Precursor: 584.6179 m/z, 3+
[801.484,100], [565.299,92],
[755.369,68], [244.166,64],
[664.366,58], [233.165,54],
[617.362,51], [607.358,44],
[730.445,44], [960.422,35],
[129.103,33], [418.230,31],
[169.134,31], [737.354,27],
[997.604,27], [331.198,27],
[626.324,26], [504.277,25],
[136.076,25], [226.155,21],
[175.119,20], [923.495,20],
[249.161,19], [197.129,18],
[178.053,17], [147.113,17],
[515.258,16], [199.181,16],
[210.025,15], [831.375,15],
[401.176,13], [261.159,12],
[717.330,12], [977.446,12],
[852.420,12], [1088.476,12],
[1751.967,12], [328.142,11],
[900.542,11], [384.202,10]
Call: FLW[+3.9949]HENEQVFSSPK
Confidence: 85%
Calculated monoisotopic mass: 1750.8315 Da
Precursor error: +0.2 ppm
Bond coverage: 10 of 13
Protein match: Endoplasmic reticulum transmembrane helix translocase (SPF1, P39986)
Location: 135-148
Species: Saccharomyces cerevisiae
Precursor neutral mass: 1750.832 Da
Order not shown by the fragments: F1-L2, W3-E5
Fragment annotation:
129.103,y1-H2O
147.113,y1
226.155,y2-H2O
233.165,a2
244.166,y2
261.159,b2
331.198,y3
418.230,y4
565.299,y5
664.366,y6
717.330,b5
831.375,b6
960.422,b7
1088.476,b8

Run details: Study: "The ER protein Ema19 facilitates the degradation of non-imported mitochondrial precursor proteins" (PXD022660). The study's record names Chlamydomonas reinhardtii and Saccharomyces cerevisiae. Sample details: material: cell lysate; medium: full medium with 2% glucose; extract: GFP-Trap co-immunoprecipitation, on-bead tryptic digest. Digestion was done with trypsin. The spectra were recorded on Q Exactive HF. Multiply charged fragments may be listed at their singly charged m/z, since the data were charge-deconvoluted.